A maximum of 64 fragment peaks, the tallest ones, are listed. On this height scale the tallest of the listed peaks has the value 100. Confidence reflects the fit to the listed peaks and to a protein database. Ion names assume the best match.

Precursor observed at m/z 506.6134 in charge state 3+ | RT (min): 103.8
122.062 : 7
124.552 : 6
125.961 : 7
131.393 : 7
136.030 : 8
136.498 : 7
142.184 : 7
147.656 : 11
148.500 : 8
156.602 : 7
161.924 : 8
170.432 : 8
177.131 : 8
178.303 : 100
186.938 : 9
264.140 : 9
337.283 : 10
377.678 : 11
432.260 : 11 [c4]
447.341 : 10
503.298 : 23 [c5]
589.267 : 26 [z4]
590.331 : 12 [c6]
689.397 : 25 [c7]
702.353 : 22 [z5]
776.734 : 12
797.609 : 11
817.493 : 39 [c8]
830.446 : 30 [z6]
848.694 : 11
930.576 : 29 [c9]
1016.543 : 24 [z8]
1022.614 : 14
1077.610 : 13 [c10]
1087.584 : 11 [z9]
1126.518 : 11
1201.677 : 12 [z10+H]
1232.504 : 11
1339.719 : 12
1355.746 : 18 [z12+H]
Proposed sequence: FGPLASVKIM[Oxidation]WPR (99%)
PTMs: oxidation on M10; Backbone bonds with an ion: 7 of 12; Source protein: U2 snRNP-associated SURP motif-containing protein (U2SURP, O15042); Residues: 297-309; Residues whose order the peaks leave open: F1-L4, W11-R13

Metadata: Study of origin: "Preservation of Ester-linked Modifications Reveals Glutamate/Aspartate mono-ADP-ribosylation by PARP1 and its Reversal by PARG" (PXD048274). Organism: Homo sapiens. enzyme=trypsin. Instrument: Orbitrap Fusion Lumos; fragmentation: ETD.